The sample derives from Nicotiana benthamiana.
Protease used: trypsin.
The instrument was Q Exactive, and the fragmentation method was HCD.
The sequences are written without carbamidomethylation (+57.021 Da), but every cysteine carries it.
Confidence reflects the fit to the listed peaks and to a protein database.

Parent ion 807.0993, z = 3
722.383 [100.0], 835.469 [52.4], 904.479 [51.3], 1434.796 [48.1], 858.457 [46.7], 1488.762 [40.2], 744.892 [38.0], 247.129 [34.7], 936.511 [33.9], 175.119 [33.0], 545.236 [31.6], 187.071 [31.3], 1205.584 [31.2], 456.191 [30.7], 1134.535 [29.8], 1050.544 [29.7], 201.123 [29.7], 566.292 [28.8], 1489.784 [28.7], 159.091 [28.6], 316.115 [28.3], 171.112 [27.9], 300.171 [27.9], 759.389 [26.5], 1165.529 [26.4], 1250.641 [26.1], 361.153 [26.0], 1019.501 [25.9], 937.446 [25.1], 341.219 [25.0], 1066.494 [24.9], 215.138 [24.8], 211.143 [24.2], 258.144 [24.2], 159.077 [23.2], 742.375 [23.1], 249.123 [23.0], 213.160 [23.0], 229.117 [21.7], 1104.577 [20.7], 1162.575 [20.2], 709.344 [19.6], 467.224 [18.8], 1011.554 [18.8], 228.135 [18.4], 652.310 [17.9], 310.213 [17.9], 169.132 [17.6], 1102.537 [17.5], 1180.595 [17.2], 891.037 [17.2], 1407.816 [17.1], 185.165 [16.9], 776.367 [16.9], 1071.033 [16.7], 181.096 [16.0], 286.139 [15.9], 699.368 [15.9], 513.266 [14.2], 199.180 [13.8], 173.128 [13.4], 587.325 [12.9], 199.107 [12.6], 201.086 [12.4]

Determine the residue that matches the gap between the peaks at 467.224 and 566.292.
The observed gap, 99.068, agrees with the residue mass of valine (V), 99.068.

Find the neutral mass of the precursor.
2418.276 Da, where the mass equals 3 times (m/z − 1.00728).

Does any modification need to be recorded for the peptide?
Yes, record oxidation on M4.

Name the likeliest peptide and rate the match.
LWVM[+15.9949]NVVPTIAENTLGVVYER
ID confidence: very likely

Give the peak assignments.
175.119 -> y1; 467.224 -> y3; 566.292 -> y4; 722.383 -> y6; 835.469 -> y7; 936.511 -> y8; 1050.544 -> y9; 1250.641 -> y11; 300.171 -> b2; 759.389 -> b6; 858.457 -> b7; 1162.575 -> y10-NH3; 361.153 -> VM[+15.9949]N internal; 159.091 -> W immonium

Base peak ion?
m/z: 722.383 | Ion: y6 | Description: the last 6 residues (GVVYER), charge 1+